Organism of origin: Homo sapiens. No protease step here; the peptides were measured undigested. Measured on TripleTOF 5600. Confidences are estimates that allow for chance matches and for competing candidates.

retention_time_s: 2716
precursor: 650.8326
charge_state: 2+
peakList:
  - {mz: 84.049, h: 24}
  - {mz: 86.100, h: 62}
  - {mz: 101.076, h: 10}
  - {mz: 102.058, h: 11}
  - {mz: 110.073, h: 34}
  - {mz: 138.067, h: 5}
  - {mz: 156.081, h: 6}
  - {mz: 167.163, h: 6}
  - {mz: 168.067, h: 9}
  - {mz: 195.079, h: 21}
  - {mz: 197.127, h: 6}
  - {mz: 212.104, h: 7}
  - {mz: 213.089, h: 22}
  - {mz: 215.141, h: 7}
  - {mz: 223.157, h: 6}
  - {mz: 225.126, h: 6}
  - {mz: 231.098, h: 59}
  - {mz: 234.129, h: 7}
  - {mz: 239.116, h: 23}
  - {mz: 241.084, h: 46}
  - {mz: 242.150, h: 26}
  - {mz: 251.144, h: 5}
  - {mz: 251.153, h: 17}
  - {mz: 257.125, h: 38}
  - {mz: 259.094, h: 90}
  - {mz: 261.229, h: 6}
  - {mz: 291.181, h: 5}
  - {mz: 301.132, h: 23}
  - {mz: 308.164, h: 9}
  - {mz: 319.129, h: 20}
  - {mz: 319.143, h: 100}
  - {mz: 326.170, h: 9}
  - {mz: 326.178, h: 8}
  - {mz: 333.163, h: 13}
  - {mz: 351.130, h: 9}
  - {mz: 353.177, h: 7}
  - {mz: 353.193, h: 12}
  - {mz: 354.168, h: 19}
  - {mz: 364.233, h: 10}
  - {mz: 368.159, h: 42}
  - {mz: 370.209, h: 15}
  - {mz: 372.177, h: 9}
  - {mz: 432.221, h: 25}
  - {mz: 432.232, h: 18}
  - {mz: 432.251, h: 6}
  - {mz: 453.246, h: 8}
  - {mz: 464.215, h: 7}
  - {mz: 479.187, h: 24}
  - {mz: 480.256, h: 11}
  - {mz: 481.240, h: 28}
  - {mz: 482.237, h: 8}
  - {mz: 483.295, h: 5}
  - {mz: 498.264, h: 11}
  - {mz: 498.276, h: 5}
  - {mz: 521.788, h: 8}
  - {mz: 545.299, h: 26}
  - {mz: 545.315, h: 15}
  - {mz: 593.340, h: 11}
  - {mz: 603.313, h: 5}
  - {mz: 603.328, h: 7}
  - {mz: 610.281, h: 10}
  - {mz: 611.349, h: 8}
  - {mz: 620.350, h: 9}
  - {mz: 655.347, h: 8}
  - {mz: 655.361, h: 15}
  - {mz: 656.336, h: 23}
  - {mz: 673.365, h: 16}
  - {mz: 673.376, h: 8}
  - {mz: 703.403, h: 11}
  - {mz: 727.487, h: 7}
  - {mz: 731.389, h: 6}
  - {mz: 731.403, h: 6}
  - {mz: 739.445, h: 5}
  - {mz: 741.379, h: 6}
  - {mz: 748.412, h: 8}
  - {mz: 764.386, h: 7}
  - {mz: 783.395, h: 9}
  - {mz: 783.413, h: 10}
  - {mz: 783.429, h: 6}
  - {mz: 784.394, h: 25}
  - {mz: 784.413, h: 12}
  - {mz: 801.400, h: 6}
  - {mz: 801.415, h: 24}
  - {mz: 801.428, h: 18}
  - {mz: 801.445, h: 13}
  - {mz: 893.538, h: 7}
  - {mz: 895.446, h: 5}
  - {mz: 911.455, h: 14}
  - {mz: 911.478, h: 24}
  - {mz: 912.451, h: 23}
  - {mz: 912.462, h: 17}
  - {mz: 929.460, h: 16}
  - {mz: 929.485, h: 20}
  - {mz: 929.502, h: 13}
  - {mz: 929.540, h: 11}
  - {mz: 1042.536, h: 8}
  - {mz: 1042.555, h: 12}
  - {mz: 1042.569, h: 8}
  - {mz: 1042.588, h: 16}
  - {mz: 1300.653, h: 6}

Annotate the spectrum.
110.073 -> immonium H, 231.098 -> a2, 241.084 -> b2-H2O, 259.094 -> b2, 301.132 -> y2-H2O, 319.143 -> y2, 354.168 -> b3-H2O, 364.233 -> int. LLH, 370.209 -> int. IQQ, 372.177 -> b3, 432.221 -> y3, 483.295 -> int. QQLL, 498.264 -> int. IQQQ, 521.788 -> y8 2+, 545.315 -> y4, 610.281 -> b5-H2O, 656.336 -> y5-NH3, 673.365 -> y5, 784.394 -> y6-NH3, 801.428 -> y6, 912.462 -> y7-NH3, 929.485 -> y7, 1042.569 -> y8, 1300.653 -> prec

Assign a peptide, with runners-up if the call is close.
EEIQQQLLHY
Probability correct: 0.99